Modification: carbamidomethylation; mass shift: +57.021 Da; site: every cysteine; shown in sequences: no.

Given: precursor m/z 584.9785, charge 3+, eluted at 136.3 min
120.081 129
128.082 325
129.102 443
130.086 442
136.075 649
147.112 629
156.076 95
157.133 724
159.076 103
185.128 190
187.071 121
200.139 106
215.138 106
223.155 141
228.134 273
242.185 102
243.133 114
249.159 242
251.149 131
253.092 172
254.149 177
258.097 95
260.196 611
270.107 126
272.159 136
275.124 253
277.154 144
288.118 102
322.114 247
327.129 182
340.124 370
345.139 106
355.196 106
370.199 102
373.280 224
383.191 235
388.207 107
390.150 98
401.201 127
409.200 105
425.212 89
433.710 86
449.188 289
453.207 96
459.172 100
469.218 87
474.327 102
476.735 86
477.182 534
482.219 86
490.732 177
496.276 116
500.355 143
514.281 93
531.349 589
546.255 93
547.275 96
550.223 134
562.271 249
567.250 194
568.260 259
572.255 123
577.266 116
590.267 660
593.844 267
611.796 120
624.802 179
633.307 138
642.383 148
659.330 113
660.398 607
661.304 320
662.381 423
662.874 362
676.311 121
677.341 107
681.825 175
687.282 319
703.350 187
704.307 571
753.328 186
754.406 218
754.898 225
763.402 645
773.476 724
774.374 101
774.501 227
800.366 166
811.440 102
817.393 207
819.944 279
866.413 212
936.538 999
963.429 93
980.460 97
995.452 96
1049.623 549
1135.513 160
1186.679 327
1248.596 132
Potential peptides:
* (+43.01)-ALSDHHIYLEGTLLK, probability 99%
PTMs: carbamylation on the N-terminus | Calculated mass: 1751.9206 Da | From protein: Fructose-bisphosphate aldolase A (ALDOA, P04075) | Protein positions: 216-230 | Taxon: Homo sapiens
Labelled peaks:
* 936.538 = y8
* 773.476 = y7
* 136.075 = imm(Y)
* 763.402 = y13++
* 147.112 = y1
* 260.196 = y2
* 531.349 = y5
* 704.307 = b6
* 1049.623 = y9
* 477.182 = SDHH internal
* 129.102 = y1-H2O
* 130.086 = y1-NH3
* 340.124 = SDH internal
* 1186.679 = y10
* 819.944 = y14++
* 228.134 = b2
* 593.844 = y10++
* 275.124 = b5-H2O++
* 322.114 = SDH-H2O internal
* 249.159 = IY-CO internal
* 373.280 = y3
* 817.393 = b7
* 567.250 = b5
* 490.732 = b8++
* 254.149 = GTL-H2O internal
* 681.825 = b12-H2O++
* 253.092 = DH internal
* 642.383 = y6-H2O
* 277.154 = IY internal
* 223.155 = HI-CO internal
* 272.159 = GTL internal
* 251.149 = HI internal
* 401.201 = LEGT internal
* 270.107 = EGT-H2O internal
* 187.071 = EG internal
* 676.311 = a6
* 611.796 = b10++
* 243.133 = LE internal
* 388.207 = HHI internal
* 215.138 = TL internal
* 200.139 = a2
* 409.200 = b7++
* 159.076 = GT internal
* 288.118 = EGT internal
* 474.327 = y4
* 242.185 = y2-H2O
* 390.150 = DHH internal
* 980.460 = b8
* 453.207 = LSDH internal
* 547.275 = b9++

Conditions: Sample organism: Homo sapiens. The sample: run type: fraction series; strain: HEK293; material: cells; dose: 250 µg peptide; fraction: 04. Digestion was done with trypsin. For these spectra the fragmentation method was HCD.